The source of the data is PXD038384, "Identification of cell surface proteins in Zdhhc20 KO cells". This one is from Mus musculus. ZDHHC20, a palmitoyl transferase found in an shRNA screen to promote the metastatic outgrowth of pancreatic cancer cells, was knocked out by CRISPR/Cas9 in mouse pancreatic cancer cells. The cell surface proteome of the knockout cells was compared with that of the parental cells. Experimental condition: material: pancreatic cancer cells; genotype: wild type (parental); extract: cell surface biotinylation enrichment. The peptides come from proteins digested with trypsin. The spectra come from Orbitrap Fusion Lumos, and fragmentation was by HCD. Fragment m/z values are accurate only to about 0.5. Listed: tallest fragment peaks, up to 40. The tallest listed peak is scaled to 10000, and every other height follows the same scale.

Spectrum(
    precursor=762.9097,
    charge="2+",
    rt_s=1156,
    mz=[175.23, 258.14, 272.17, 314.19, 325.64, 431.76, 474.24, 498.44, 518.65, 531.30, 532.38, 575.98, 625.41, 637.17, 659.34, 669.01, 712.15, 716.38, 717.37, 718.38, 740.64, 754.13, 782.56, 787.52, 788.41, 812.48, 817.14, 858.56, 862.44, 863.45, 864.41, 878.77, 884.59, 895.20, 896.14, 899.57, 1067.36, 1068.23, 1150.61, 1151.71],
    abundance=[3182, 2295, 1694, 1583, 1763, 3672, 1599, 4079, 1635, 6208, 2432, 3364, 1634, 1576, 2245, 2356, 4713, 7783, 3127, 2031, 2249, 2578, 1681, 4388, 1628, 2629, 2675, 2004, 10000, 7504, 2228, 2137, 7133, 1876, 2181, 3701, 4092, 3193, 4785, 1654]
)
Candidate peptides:
  TSSVGGHSSQVPLLR - 0.99
Molecular formula: C64H109N21O22
Calculated monoisotopic mass: 1523.8056 Da
Precursor mass error: -0.5 ppm
Explained intensity: 25%
Bond coverage: 7 of 14
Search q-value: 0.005
Neutral mass: 1523.805 Da
Peak labels:
y_11: 1150.61
y_4: 498.44
y_8: 899.57
y_11 2+: 575.98
y_1: 175.23
y_7: 812.48
parent-H2O 2+: 754.13
y_13 2+: 669.01
b_3-H2O: 258.14
y_11 isotope: 1151.71
y_12 2+: 625.41